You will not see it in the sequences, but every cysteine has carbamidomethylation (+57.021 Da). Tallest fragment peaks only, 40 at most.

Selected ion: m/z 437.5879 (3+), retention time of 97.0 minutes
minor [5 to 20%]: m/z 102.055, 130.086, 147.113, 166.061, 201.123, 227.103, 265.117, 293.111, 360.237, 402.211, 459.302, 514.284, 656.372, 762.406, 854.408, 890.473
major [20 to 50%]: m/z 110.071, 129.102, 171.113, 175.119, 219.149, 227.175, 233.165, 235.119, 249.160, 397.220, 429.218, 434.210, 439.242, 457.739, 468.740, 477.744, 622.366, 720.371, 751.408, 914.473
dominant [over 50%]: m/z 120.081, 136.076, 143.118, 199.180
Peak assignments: {"175.119": "y1", "360.237": "y3", "459.302": "y4", "622.366": "y5", "751.408": "y6", "914.473": "y7", "457.739": "y7 2+", "514.284": "y8 2+", "171.113": "b2", "143.118": "a2", "102.055": "Imm-E", "136.076": "Imm-Y"}
Peptide: AVLLYEYVGKR (confidence 99%)
Chemical formula: C62H99N15O16
Precursor error: +1.9 ppm
Bond coverage: 8 of 10
Organism: Homo sapiens
Observed mass: 1309.742 Da
Order taken from the database: A1-V2, G9-K10

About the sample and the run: Sampled organism(s): Homo sapiens. The sample: strain: primary erythroid progenitor (CFU-E) cells; material: whole cell lysate; clinical group: healthy donor; treatment: unstimulated, growth factor deprived; method: label-free LC-MS/MS, Q Exactive. Digestion: trypsin. Which fragmentation method? HCD.